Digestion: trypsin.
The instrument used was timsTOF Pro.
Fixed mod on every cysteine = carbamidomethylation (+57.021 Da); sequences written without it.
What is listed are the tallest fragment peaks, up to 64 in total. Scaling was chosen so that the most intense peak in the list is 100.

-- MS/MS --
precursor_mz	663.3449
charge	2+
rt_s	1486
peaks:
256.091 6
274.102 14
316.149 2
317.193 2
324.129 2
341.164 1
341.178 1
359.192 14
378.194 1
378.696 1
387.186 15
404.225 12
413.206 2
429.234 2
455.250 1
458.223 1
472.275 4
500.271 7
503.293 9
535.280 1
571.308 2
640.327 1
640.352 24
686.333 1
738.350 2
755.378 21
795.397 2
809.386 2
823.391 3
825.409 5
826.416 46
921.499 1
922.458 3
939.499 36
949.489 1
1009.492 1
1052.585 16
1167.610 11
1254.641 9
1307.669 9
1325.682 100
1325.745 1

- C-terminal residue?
  R (arginine).

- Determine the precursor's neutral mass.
  The m/z less the proton mass (1.00728), all multiplied by 2, is 1324.675 Da.

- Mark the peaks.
  - 256.091: b3-H2O
- 274.102: b3
- 316.149: int. SDI
- 317.193: y3
- 324.129: int. ADH
- 359.192: a4
- 378.194: y7 2+
- 387.186: b4
- 404.225: y4
- 429.234: int. SDIL
- 472.275: a5
- 500.271: b5
- 503.293: y5
- 571.308: b6
- 640.352: y6
- 686.333: b7
- 738.350: y7-NH3
- 755.378: y7
- 795.397: a8
- 809.386: y8-NH3
- 823.391: b8
- 826.416: y8
- 922.458: b9
- 939.499: y9
- 1009.492: b10
- 1052.585: y10
- 1167.610: y11
- 1254.641: y12
- 1325.682: prec

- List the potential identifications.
  ASDILADHVSAAR (very strong)

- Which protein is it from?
  Chemotaxis protein CheA (cheAI, A0A0H3C5E9), residues 93 to 105.

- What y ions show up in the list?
  y3, y4, y5, y6, y7, y8, y9, y10, y11 and y12.

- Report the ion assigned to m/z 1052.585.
  That's y10 at m/z 1052.585, in other words the last 10 residues (ILADHVSAAR), charge 1+.